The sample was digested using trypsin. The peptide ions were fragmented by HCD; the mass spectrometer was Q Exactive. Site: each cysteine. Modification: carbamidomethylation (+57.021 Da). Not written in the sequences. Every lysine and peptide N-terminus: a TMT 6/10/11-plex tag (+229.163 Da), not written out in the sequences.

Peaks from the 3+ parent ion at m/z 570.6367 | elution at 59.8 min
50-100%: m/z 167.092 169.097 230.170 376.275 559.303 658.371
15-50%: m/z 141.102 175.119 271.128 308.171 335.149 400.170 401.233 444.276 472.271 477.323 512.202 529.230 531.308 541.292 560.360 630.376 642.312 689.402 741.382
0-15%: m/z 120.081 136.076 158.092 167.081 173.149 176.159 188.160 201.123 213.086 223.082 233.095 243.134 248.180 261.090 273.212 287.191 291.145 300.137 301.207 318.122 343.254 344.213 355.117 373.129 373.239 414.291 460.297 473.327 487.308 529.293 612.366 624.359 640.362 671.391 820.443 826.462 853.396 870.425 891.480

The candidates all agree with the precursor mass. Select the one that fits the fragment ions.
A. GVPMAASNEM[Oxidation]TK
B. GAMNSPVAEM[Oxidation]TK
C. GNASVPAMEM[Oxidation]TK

GNASVPAMEM[Oxidation]TK, listed as C. b and y ions matched in the spectrum: 4 for A, 4 for B and 9 for C.

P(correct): 0.90
Not ruled out: GNASVPAM[Oxidation]EMTK (0.05)
Interpreted peaks (top candidate): 230.170 [whole tag]; 287.191 [b1]; 300.137 [internal PAM]; 373.239 [a2]; 376.275 [y1]; 401.233 [b2]; 444.276 [a3]; 460.297 [y2-NH3]; 472.271 [b3]; 477.323 [y2]; 531.308 [a4]; 541.292 [b4-H2O]; 559.303 [b4]; 560.360 [y3-CH4SO]; 624.359 [y3]; 630.376 [a5]; 640.362 [b5-H2O]; 658.371 [b5]; 689.402 [y4-CH4SO]; 820.443 [y5-CH4SO]; 826.462 [b7]; 891.480 [y6-CH4SO]